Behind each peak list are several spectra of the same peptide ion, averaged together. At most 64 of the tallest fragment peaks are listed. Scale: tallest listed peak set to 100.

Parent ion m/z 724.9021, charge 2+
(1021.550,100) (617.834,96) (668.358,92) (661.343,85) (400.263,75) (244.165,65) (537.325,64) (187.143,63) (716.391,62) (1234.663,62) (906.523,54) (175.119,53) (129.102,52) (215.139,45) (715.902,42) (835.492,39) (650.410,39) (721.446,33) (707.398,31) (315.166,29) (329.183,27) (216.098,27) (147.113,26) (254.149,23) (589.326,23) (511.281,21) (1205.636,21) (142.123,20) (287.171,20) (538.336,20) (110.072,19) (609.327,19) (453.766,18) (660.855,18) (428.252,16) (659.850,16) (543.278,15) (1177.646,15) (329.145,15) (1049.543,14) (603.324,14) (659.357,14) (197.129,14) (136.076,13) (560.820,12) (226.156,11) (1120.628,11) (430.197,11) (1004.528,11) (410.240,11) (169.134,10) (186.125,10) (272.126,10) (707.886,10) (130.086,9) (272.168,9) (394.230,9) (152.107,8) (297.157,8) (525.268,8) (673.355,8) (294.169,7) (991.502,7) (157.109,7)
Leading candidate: LTGGVDANALHRPK
Conf.: 0.99
Theoretical neutral mass: 1447.7896 Da | Matched intensity: 81% | Taxon: Escherichia coli
Peak identities: {"H immonium": 110.072, "y1-H2O": 129.102, "y1-NH3": 130.086, "y1": 147.113, "a2": 187.143, "b2-H2O": 197.129, "b2": 215.139, "int. TGG": 216.098, "y2-H2O": 226.156, "y2": 244.165, "b3-H2O": 254.149, "int. GVD": 272.126, "int. HR": 294.169, "int. TGGV": 315.166, "int. GGVD": 329.145, "b4": 329.183, "y3": 400.263, "b5-H2O": 410.240, "b5": 428.252, "y8++": 453.766, "y9++": 511.281, "b11++": 525.268, "y4": 537.325, "y4 isotope": 538.336, "b6": 543.278, "y10++": 560.820, "y11++": 589.326, "b12++": 603.324, "y12-NH3++": 609.327, "y12++": 617.834, "y5": 650.410, "y13-H2O++": 659.357, "y13-NH3++": 659.850, "y13++": 668.358, "parent-H2O++": 715.902, "parent-NH3++": 716.391, "y6": 721.446, "y7": 835.492, "y8": 906.523, "y9-NH3": 1004.528, "y9": 1021.550, "b11": 1049.543, "y10": 1120.628, "y11": 1177.646, "b12": 1205.636, "y12": 1234.663}

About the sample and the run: The sample material stems from Escherichia coli. Frag. method: HCD.